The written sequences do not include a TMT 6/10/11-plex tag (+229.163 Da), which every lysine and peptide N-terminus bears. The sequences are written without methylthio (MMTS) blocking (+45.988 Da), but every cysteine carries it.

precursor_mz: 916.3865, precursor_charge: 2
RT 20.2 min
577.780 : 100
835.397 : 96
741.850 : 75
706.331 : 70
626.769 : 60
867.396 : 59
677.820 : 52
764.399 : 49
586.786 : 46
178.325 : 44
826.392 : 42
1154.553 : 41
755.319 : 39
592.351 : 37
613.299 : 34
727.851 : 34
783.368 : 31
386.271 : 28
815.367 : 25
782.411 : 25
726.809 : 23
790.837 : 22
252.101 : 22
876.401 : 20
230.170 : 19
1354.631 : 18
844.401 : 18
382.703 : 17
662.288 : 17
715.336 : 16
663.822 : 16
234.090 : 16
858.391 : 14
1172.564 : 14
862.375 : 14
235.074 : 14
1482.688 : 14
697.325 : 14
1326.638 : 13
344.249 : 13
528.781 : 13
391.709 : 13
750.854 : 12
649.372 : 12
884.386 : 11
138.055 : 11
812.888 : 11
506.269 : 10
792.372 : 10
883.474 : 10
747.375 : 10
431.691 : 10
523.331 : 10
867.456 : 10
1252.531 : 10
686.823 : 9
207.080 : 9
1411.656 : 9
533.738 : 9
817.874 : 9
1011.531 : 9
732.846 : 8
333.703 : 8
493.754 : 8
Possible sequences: {"RHS(+79.97)GDFGADAQGAM(+15.99)S": 0.99}
Modified residues: phosphorylation on S3 and oxidation on M14
Molecular formula: C68[13C]4H112N22[15N]O29PS
Precursor mass error: +1.4 ppm
Intensity explained: 33%
Cleavages seen: 6 of 14
Protein: Myoglobin (Mb, P04247)
Position in protein: 119-133
Species: Mus musculus
Observed mass: 1830.758 Da
Fragment assignments: cleaved tag = 230.17 | y(2)-H2O = 235.07 | b(1) = 386.27 | b(2) = 523.33 | b(7)²⁺ = 533.74 | b(9)-H3PO4²⁺ = 577.78 | b(3)-H3PO4 = 592.35 | b(10)-H3PO4²⁺ = 613.30 | b(9)²⁺ = 626.77 | b(4)-H3PO4 = 649.37 | b(10)²⁺ = 662.29 | b(5)-H3PO4 = 764.40 | b(5) = 862.38 | p-H3PO4²⁺ = 867.40 | p-CH4SO²⁺ = 884.39 | b(9)-H3PO4 = 1154.55 | b(9) = 1252.53

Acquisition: The sample was taken from Mus musculus. Sample conditions: strain: C57BL/6J; material: quadriceps muscle; extract: TiO2 phosphopeptide enrichment (acetyl-lysine flow-through); sex: male; mixed groups: young, aged, aged + Corylin, pooled reference. The proteins had been digested by trypsin. The measurements were made on Orbitrap Fusion Lumos.